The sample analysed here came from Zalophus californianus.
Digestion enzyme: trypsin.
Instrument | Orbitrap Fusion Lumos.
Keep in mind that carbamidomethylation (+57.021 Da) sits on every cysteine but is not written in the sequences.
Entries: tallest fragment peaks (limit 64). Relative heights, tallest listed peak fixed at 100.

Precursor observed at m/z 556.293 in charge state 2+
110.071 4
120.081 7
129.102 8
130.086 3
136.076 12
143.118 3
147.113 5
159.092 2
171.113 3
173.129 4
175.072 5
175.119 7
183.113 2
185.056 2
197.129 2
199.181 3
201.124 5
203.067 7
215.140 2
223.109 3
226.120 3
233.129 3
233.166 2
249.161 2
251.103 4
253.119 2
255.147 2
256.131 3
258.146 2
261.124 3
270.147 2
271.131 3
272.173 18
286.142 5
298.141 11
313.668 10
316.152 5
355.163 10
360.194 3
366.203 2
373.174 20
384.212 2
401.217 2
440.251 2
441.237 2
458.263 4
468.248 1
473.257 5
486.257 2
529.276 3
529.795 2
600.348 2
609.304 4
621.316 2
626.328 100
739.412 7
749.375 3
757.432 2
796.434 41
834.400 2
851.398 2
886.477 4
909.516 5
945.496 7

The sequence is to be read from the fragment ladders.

For precursor m/z 556.293 and charge 2+: neutral mass 1110.571 Da.

The y series is read from the C-terminus and starts from water plus a proton (19.018):
y1 175.119: +156.101 = R
y2 272.173: +97.054 = P
y3 401.217: +129.044 = E
y4 529.276: +128.059 = Q
y5 626.328: +97.052 = P
y6 739.412: +113.084 = L/I
y7 796.434: +57.022 = G
y8 909.516: +113.082 = L/I
Interval from the last y ion to the full peptide (MH+): 202.06 = perhaps A + M, or D + S (order unknown)

b ions in order from the N-terminus, measured from a proton (1.007):
b2 203.067: +202.060 = perhaps A + M, or D + S (order unknown)
b3 316.152: +113.085 = L/I
b4 373.174: +57.022 = G
b5 486.257: +113.083 = L/I

So far the sequence reads {202.060}LGLPQEPR, with masses in place of the unread parts. I and L are not distinguished.

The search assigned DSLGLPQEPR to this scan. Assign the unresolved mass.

- DS: calculated 202.059, observed 202.060
Its calculated mass is 1110.567 Da, and the precursor gives 1110.571.

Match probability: 99%
Labelled peaks:
internal-LG-CO 143.118
internal-LG 171.113
internal-SL-CO 173.129
a_2 175.072
y_1 175.119
internal-SL-H2O 183.113
b_2-H2O 185.056
internal-SL 201.124
b_2 203.067
internal-PQ 226.120
y_2-NH3 255.147
internal-SLG 258.146
y_2 272.173
b_3-H2O 298.141
y_5^2 313.668
b_3 316.152
b_4-H2O 355.163
b_4 373.174
y_3 401.217
a_5 458.263
b_5-H2O 468.248
b_5 486.257
y_4 529.276
y_5-NH3 609.304
y_5 626.328
y_6 739.412
y_7 796.434
y_8 909.516